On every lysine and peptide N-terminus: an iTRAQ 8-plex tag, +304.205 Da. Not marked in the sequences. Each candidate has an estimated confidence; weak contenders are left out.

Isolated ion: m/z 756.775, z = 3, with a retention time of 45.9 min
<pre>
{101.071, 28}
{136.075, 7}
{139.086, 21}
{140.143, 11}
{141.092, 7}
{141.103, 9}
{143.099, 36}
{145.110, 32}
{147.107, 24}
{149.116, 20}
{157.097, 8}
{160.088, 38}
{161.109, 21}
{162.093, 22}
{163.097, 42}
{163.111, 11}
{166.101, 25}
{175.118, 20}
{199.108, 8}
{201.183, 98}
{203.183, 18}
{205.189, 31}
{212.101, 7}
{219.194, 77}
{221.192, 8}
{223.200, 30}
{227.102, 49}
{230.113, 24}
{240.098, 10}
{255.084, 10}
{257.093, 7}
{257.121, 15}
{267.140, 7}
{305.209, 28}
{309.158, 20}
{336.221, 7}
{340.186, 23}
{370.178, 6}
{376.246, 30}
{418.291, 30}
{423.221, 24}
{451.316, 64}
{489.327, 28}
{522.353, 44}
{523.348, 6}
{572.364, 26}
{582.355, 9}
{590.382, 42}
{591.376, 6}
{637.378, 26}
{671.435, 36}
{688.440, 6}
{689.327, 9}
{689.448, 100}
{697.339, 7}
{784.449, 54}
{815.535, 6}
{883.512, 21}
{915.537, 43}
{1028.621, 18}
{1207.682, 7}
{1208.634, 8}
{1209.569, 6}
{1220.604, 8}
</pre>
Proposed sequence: ALTVPELTQQVFDAK 99%
Chemical formula: C89[13C]14H170N24[15N]2O30
Calculated monoisotopic mass: 2267.2987 Da
Intensity explained: 40%
Bond coverage: 11 of 14
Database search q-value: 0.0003
From protein: Tubulin beta chain (A0A3Q1EK68)
Location: 283-297
Annotated peaks:
<pre>
{101.071, 28} (imm Q)
{136.075, 7} (none)
{139.086, 21} (none)
{140.143, 11} (none)
{141.092, 7} (none)
{141.103, 9} (none)
{143.099, 36} (none)
{145.110, 32} (none)
{147.107, 24} (none)
{149.116, 20} (none)
{157.097, 8} (none)
{160.088, 38} (none)
{161.109, 21} (none)
{162.093, 22} (none)
{163.097, 42} (none)
{163.111, 11} (none)
{166.101, 25} (none)
{175.118, 20} (none)
{199.108, 8} (none)
{201.183, 98} (none)
{203.183, 18} (none)
{205.189, 31} (none)
{212.101, 7} (none)
{219.194, 77} (none)
{221.192, 8} (none)
{223.200, 30} (none)
{227.102, 49} (none)
{230.113, 24} (none)
{240.098, 10} (none)
{255.084, 10} (none)
{257.093, 7} (none)
{257.121, 15} (none)
{267.140, 7} (none)
{305.209, 28} (intact tag)
{309.158, 20} (none)
{336.221, 7} (none)
{340.186, 23} (internal-PEL)
{370.178, 6} (none)
{376.246, 30} (b1)
{418.291, 30} (none)
{423.221, 24} (none)
{451.316, 64} (y1)
{489.327, 28} (b2)
{522.353, 44} (y2)
{523.348, 6} (none)
{572.364, 26} (b3-H2O)
{582.355, 9} (none)
{590.382, 42} (b3)
{591.376, 6} (none)
{637.378, 26} (y3)
{671.435, 36} (b4-H2O)
{688.440, 6} (none)
{689.327, 9} (none)
{689.448, 100} (b4)
{697.339, 7} (none)
{784.449, 54} (y4)
{815.535, 6} (none)
{883.512, 21} (y5)
{915.537, 43} (b6)
{1028.621, 18} (b7)
{1207.682, 7} (none)
{1208.634, 8} (none)
{1209.569, 6} (none)
{1220.604, 8} (none)
</pre>

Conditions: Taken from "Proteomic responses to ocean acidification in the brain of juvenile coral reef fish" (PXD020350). The origin of the sample is Acanthochromis polyacanthus. Sample details: material: whole brain; time: juvenile, 5 weeks old; extract: protein, tryptic peptides, SCX fractionated; mixed channels: control and elevated CO2 (short-term, long-term, inter-generational) for sensitive and tolerant parental phenotypes. Peptides were generated by digestion with trypsin. The measurements were made on Q Exactive HF.